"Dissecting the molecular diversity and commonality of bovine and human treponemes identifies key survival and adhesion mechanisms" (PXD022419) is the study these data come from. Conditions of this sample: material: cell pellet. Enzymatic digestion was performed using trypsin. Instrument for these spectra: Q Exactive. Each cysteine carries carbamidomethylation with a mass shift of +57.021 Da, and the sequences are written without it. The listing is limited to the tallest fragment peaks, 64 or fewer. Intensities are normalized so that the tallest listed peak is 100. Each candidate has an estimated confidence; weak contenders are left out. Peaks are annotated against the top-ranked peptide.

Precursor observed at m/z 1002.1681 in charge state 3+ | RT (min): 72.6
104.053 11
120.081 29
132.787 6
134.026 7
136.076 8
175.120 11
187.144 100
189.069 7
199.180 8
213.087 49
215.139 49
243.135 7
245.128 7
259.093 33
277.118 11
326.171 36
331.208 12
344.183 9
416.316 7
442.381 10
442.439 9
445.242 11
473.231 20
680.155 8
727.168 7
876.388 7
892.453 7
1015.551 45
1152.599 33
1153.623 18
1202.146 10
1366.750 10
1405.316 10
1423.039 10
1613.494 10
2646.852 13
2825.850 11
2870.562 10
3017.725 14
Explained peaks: 175.120 [y1+] | 331.208 [y3+] | 1015.551 [y10+] | 1152.599 [y11+] | 215.139 [b2+] | 344.183 [b3+] | 473.231 [b4+] | 326.171 [b3-H2O+] | 187.144 [a2+] | 213.087 [PD internal] | 243.135 [LE internal] | 259.093 [EE internal] | 277.118 [FE internal] | 104.053 [imm. M] | 120.081 [imm. F] | 136.076 [imm. Y]
Proposed sequence: TLEEMPDIFEYGTINVHSNAGLLEGVR
Estimated probability: 90%
PTMs: none
Chemical formula: C132H206N34O44S
Calculated mass: 3003.4648 Da
Precursor mass error: +5.9 ppm
Neutral mass: 3003.482 Da
Order taken from the database: T1-L2, M5-V16, S18-E24, G25-V26